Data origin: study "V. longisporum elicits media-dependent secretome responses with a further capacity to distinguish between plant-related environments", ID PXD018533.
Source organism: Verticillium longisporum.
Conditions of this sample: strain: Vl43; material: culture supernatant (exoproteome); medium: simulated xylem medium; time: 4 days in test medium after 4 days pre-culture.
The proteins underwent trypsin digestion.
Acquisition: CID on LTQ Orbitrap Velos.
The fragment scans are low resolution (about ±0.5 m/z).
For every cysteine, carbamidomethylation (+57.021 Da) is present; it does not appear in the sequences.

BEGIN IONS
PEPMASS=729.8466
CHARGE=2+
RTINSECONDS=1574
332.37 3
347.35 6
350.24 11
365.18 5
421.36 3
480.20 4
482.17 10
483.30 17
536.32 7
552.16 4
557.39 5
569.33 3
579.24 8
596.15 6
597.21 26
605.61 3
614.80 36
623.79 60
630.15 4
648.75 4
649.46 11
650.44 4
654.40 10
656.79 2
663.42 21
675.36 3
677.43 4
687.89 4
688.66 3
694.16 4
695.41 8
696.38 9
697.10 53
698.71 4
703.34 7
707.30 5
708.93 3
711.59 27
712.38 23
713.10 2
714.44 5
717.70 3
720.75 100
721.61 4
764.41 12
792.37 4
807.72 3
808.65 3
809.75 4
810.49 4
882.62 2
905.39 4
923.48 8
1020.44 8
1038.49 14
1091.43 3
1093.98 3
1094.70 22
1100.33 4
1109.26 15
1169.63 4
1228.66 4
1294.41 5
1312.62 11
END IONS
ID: VIHADLDTNDW[Dioxidation]K - probable, 90%
Molecular formula: C63H95N17O23 | Monoisotopic mass: 1457.6787 Da | Precursor mass error: -0.0 ppm | Share of listed intensity explained: 51% | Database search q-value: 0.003 | Residues whose order the peaks leave open: V1-I2, T8-N9
Ions assigned: b3-H2O at 332.37, b3 at 350.24, y2 at 365.18, b4 at 421.36, y3 at 480.20, b5 at 536.32, y10-H2O²⁺ at 614.80, y10²⁺ at 623.79, b6 at 649.46, b6+i at 650.44, y5-H2O at 677.43, y5 at 695.41, precursor-H2O²⁺ at 720.75, b7 at 764.41, y6-H2O at 792.37, y6 at 810.49, y7-H2O at 905.39, y7 at 923.48, y8-H2O at 1020.44, y8 at 1038.49, y9-H2O at 1091.43, b10 at 1094.70, y10-H2O at 1228.66, b11 at 1312.62